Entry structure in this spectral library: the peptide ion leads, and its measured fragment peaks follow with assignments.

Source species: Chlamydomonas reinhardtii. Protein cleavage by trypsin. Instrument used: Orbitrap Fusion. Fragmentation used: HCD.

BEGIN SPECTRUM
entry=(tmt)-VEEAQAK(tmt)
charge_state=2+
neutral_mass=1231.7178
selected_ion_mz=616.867
Peak m/z|Relative [%]|label
173.149|3|
173.466|4|
175.119|6|
176.160|4|
230.170|33|cleaved tag
268.130|4|
301.244|10|a1
329.239|16|b1
375.199|3|
376.277|15|y1
447.313|11|y2
458.282|13|b2
559.333|6|a3
575.374|11|y3
584.339|11|
587.323|16|b3
607.357|7|
607.865|8|precursor-H2O++
608.361|10|precursor-NH3++
619.380|4|
646.414|15|y4
658.360|12|b4
747.373|3|
758.427|4|y5-NH3
775.453|13|y5
786.420|18|b5
856.465|4|
857.469|14|
858.457|4|
875.465|4|
886.496|3|y6-H2O
889.424|5|
904.497|29|y6
947.563|5|
1003.566|13|
1057.571|9|
1060.572|4|
1074.559|8|
1075.598|100|
1078.612|38|
END SPECTRUM
Probability: 0.99

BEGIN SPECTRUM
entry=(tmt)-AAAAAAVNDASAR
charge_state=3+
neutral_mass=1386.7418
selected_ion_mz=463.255
Peak m/z|Relative [%]|label
158.093|6|y1-NH3
173.469|5|
175.119|16|y1
230.171|38|cleaved tag
272.171|8|
333.188|10|y3
342.019|8|
342.225|9|
350.737|41|
359.029|23|
359.213|10|
360.030|67|
361.027|10|
372.246|8|b2
376.276|14|
404.226|37|y4
430.090|27|
430.800|5|
443.283|26|b3
458.282|20|
486.324|5|a4
514.320|80|b4
514.802|28|
519.253|23|y5
557.354|26|
579.347|5|
584.358|5|
585.357|100|b5
614.867|51|
616.267|14|y6-NH3
616.372|39|
633.296|76|y6
644.266|8|
656.395|76|b6
683.442|12|
686.394|33|
715.341|7|y7-NH3
732.365|21|y7
803.400|9|y8
1071.597|7|
END SPECTRUM
Probability: 0.99

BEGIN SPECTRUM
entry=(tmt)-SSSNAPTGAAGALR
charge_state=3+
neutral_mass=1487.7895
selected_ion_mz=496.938
Peak m/z|Relative [%]|label
171.112|8|
175.119|20|y1
230.170|14|cleaved tag
248.181|6|
376.277|9|
404.234|7|b2
407.233|10|y9++
416.263|16|y4
433.299|9|
434.721|5|
442.800|7|
464.304|12|
473.258|9|b3-H2O
487.299|24|y5
491.266|19|b3
520.329|5|
558.338|17|y6
570.349|5|
577.315|14|a4
604.304|6|
605.310|100|b4
607.370|9|
615.358|48|y7
633.346|5|
641.387|11|
648.353|34|a5
659.326|5|b5-NH3
665.397|10|
665.900|13|
666.891|5|
676.348|73|b5
678.394|5|
704.376|8|
712.420|12|
716.406|48|y8
726.392|28|
795.449|20|y9-H2O
813.459|40|y9
834.439|6|
836.459|11|
END SPECTRUM
Probability: 0.99